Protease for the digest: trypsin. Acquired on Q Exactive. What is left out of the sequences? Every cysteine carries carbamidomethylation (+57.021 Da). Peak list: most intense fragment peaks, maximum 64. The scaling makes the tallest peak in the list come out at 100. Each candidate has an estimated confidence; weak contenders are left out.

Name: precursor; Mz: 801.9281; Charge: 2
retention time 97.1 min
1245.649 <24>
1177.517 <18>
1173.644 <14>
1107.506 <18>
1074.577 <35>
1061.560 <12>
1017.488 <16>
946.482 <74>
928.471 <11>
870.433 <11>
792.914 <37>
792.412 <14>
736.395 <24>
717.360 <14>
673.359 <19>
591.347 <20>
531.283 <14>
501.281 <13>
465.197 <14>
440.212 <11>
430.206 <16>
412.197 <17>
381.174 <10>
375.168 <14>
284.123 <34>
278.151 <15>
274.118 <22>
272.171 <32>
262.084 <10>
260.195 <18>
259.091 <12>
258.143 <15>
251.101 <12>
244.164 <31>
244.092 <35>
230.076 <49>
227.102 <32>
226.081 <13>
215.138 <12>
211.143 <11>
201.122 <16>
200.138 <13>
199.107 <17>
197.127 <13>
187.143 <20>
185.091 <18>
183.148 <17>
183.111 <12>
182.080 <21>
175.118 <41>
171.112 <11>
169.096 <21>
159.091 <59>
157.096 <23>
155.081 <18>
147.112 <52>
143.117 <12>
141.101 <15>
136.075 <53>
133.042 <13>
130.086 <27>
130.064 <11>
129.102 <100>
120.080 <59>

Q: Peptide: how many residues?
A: Length: 14 residues.

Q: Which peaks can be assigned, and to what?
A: 147.112: y1, 260.195: y2, 591.347: y5, 946.482: y8, 1074.577: y9, 1173.644: y10, 157.096: b2, 430.206: b4, 130.086: y1-NH3, 928.471: y8-H2O, 412.197: b4-H2O, 129.102: a2, 792.914: precursor-H2O^2, 501.281: SWVK internal, 120.080: Imm-F, 159.091: Imm-W

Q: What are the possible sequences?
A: GVSWVKPEEPSFLK (very high, 99%)

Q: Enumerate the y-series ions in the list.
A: y1, y2, y5, y8, y9 and y10.

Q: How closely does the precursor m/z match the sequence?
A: Compared with the calculated m/z (801.9299), the error amounts to -2.3 ppm.

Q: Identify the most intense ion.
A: The ion at m/z 129.102 is a2, corresponding to the first 2 residues (GV), charge 1+, minus CO.

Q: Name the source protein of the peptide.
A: Zgc:77056 (KIAA1143, A0A671VNJ4), residues 8 to 21.